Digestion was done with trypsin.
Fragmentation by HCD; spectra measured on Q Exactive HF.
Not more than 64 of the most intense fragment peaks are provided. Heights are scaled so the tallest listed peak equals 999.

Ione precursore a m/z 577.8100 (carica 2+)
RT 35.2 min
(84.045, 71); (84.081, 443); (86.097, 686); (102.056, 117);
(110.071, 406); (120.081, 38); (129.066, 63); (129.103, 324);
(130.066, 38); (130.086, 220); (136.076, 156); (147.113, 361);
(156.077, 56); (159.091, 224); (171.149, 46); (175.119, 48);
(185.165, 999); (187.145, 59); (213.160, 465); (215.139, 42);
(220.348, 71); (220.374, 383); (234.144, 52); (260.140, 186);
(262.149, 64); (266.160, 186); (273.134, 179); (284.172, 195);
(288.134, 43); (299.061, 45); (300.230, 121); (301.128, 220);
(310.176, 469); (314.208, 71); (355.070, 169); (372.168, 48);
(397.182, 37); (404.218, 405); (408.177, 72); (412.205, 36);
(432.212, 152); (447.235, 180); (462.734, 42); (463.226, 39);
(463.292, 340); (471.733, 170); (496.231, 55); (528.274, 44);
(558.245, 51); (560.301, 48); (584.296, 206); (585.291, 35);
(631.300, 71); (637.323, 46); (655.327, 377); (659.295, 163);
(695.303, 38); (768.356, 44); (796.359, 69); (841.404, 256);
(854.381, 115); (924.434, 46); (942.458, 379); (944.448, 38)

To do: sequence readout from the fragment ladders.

Neutral mass 1153.605 Da (precursor m/z 577.8100, 2+).

The y ladder begins at 19.018 (water plus a proton) and is read from the C-terminus:
y1 147.113: +128.095 = K
y2 284.172: +137.059 = H
y3 447.235: +163.063 = Y
y4 584.296: +137.061 = H
y5 655.327: +71.031 = A
y6 841.404: +186.077 = W
y7 942.458: +101.054 = T
MH+ - last y ion: 212.15 = tentatively L/I + V, order unknown

Beginning at a proton (1.007), read the b ions from the N-terminus:
b2 213.160: +212.153 = tentatively L/I + V, order unknown
b3 314.208: +101.048 = T

So far the sequence reads [212.153]TWAHYHK, with masses in place of the unread parts.

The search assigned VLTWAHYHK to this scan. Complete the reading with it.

212.153: VL, 212.152 by calculation
Its calculated mass is 1153.603 Da, and the precursor gives 1153.605.

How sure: confident, 99%
Assigned peaks: immonium K-NH3 at 84.081; immonium L/I at 86.097; immonium H at 110.071; y1-H2O at 129.103; y1-NH3 at 130.086; immonium Y at 136.076; y1 at 147.113; immonium W at 159.091; a2 at 185.165; internal-LT-CO at 187.145; b2 at 213.160; internal-LT at 215.139; internal-TW-CO at 260.140; y2-H2O at 266.160; internal-HY-CO at 273.134; y2 at 284.172; internal-TW at 288.134; internal-HY at 301.128; b3 at 314.208; internal-AHY at 372.168; y3 at 447.235; y7^2 at 471.733; internal-TWAH at 496.231; y8^2 at 528.274; internal-WAHY at 558.245; y4 at 584.296; y5 at 655.327; y6 at 841.404; y7 at 942.458